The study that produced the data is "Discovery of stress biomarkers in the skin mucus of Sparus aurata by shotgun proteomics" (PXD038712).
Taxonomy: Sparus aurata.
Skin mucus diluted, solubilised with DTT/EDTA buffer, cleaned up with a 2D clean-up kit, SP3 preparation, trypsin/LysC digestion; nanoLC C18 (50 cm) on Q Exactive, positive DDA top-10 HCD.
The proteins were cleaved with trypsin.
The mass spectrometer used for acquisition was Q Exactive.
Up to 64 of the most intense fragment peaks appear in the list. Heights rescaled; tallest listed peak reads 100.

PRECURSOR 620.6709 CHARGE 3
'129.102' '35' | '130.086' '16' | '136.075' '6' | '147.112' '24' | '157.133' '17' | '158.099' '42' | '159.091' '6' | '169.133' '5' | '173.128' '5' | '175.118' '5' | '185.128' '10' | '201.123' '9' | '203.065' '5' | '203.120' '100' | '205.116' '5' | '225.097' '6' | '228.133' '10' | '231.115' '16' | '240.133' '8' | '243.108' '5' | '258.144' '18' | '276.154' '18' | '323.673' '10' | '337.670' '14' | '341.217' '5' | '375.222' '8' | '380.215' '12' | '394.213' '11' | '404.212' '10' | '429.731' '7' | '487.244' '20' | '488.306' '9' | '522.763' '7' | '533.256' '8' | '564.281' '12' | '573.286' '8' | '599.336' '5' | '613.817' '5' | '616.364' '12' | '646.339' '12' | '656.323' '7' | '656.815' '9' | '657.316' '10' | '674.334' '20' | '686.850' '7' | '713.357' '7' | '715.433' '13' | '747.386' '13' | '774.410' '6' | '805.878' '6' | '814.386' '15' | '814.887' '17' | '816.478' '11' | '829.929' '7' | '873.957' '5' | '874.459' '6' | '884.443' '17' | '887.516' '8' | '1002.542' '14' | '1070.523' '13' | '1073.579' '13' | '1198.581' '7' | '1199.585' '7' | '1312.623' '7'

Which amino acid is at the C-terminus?
Residue: lysine (K).

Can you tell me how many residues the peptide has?
It has 17 residues.

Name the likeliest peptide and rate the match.
LAQHSHLADATVQLVEK, 0.99

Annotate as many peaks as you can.
129.102 is y1-18, 130.086 is y1-17, 147.112 is y1, 157.133 is a2, 173.128 is internal-TV-28, 185.128 is b2, 201.123 is internal-TV, 225.097 is internal-HS, 228.133 is internal-VQ, 258.144 is y2-18, 276.154 is y2, 337.670 is b6^2, 341.217 is internal-VQL, 375.222 is y3, 394.213 is b7^2, 429.731 is b8^2, 487.244 is b9^2, 488.306 is y4, 522.763 is b10^2, 564.281 is b11-18^2, 573.286 is b11^2, 599.336 is y5-17, 613.817 is b12-18^2, 616.364 is y5, 656.323 is b6-18, 674.334 is b6, 686.850 is b13^2, 715.433 is y6, 774.410 is y14^2, 816.478 is y7, 829.929 is y15-17^2, 873.957 is y16^2, 874.459 is y16^2 M+1, 887.516 is y8, 1002.542 is y9, 1073.579 is y10
Looks chimeric with: MVSDINGAWHTLEGAEK, charge 3, m/z 619.96; its peaks: 231.115 is b2, 404.212 is y4, 533.256 is y5, 646.339 is y6, 747.386 is y7, 884.443 is y8, 1070.523 is y9, 1198.581 is y11, 1312.623 is y12